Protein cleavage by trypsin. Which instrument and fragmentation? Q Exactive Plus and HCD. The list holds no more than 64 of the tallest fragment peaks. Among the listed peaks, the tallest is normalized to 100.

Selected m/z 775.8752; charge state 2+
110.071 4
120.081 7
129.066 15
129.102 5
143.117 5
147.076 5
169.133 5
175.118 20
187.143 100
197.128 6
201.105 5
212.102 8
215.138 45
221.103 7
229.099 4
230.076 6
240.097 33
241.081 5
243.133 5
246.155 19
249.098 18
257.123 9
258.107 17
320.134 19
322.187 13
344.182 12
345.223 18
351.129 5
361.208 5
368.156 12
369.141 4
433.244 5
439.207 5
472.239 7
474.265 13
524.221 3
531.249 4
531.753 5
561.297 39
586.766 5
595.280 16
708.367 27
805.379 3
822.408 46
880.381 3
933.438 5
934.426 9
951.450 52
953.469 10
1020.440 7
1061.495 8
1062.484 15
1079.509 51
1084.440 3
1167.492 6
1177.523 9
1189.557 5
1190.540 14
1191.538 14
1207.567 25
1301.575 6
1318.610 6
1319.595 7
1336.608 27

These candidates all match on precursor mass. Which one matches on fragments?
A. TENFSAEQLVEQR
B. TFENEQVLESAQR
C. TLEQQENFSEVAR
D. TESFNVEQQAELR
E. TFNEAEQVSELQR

C, which is TLEQQENFSEVAR. Totals of matched b and y ions: 1 for A, 2 for B, 14 for C, 1 for D and 1 for E.

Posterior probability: 0.99
Matched peaks: 120.081 is immonium F, 175.118 is y1, 187.143 is a2, 197.128 is b2-H2O, 215.138 is b2, 240.097 is internal-EQ-H2O, 243.133 is internal-LE, 246.155 is y2, 257.123 is internal-QQ, 258.107 is internal-EQ, 344.182 is b3, 345.223 is y3, 472.239 is b4, 474.265 is y4, 531.249 is y9-H2O^2, 531.753 is y9-H2O^2 M+1, 561.297 is y5, 595.280 is y10-H2O^2, 708.367 is y6, 805.379 is y7-NH3, 822.408 is y7, 933.438 is y8-H2O, 934.426 is y8-NH3, 951.450 is y8, 1061.495 is y9-H2O, 1062.484 is y9-NH3, 1079.509 is y9, 1189.557 is y10-H2O, 1190.540 is y10-NH3, 1191.538 is y10-NH3 M+1, 1207.567 is y10, 1336.608 is y11